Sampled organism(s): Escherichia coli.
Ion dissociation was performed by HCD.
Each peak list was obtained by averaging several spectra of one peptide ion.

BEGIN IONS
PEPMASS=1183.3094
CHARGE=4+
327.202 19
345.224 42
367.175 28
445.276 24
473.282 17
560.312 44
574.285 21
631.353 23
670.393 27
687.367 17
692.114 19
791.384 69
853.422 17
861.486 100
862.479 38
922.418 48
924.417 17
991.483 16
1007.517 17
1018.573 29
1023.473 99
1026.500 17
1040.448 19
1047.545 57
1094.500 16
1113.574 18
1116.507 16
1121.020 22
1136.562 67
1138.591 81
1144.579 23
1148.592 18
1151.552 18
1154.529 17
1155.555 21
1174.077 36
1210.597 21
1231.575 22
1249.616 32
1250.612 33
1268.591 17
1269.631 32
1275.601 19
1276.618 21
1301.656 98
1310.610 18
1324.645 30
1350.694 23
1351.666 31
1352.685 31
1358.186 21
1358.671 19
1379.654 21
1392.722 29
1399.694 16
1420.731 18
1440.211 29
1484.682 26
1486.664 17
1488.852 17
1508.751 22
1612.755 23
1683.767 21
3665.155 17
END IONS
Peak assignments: 445.28 y_4 | 861.49 y_8 | 862.48 y_8 isotope | 1047.55 y_10 | 1094.50 b_10 | 1210.60 y_11 | 1275.60 b_22++ | 1324.65 y_12 | 1484.68 y_13 | 1612.76 y_14 | 1683.77 y_15
What it could be: {"LFQGIEDGAYFYFVHSYAMPVNPWTIAQC[Carbamidomethyl]NYGEPFTAAVQK": "probable, 90%"}
Mods: carbamidomethylation on C29
Backbone bonds with an ion: 10 of 40